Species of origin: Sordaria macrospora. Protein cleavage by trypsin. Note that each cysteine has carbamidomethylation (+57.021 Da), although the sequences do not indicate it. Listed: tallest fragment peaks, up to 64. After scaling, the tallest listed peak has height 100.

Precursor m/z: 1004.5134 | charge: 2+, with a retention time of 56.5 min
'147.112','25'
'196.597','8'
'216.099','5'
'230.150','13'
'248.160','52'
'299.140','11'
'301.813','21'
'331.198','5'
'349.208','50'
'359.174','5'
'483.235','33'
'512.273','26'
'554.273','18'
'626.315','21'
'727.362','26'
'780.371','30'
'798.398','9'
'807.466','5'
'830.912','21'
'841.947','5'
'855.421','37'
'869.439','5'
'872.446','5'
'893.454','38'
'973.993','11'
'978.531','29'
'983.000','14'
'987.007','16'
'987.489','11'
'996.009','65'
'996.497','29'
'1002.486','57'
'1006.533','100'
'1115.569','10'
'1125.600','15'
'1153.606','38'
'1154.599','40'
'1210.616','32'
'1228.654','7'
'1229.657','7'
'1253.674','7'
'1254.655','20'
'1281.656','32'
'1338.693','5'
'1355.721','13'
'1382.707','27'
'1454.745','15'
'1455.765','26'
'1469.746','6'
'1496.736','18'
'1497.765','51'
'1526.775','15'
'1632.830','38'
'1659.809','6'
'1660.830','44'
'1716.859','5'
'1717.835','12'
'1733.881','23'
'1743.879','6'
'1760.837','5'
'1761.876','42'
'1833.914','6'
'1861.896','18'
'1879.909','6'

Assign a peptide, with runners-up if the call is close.
* YYRAPELIFGATNYTTK (firm, 99%)

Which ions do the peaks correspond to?
| m/z | ion |
|---|---|
| 1006.533 | b(8)+ |
| 996.009 | prec-NH3++ |
| 1002.486 | y(9)+ |
| 248.160 | y(2)+ |
| 349.208 | y(3)+ |
| 893.454 | b(7)+ |
| 1153.606 | b(9)+ |
| 855.421 | y(8)+ |
| 483.235 | b(3)+ |
| 1281.656 | b(11)+ |
| 1210.616 | b(10)+ |
| 780.371 | b(6)+ |
| 1382.707 | b(12)+ |
| 512.273 | y(4)+ |
| 727.362 | y(6)+ |
| 147.112 | y(1)+ |
| 626.315 | y(5)+ |
| 1496.736 | b(13)+ |
| 554.273 | b(4)+ |
| 1861.896 | b(16)+ |
| 1125.600 | a(9)+ |
| 1454.745 | y(13)+ |
| 230.150 | y(2)-H2O+ |
| 299.140 | a(2)+ |
| 1115.569 | y(10)+ |
| 798.398 | y(7)+ |
| 1229.657 | y(11)+ iso1 |
| 1228.654 | y(11)+ |
| 1833.914 | a(16)+ |
| 1659.809 | b(14)+ |
| 331.198 | y(3)-H2O+ |
| 1760.837 | b(15)+ |
| 216.099 | internal-TN |

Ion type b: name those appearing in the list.
b3, b4, b6, b7, b8, b9, b10, b11, b12, b13, b14, b15 and b16.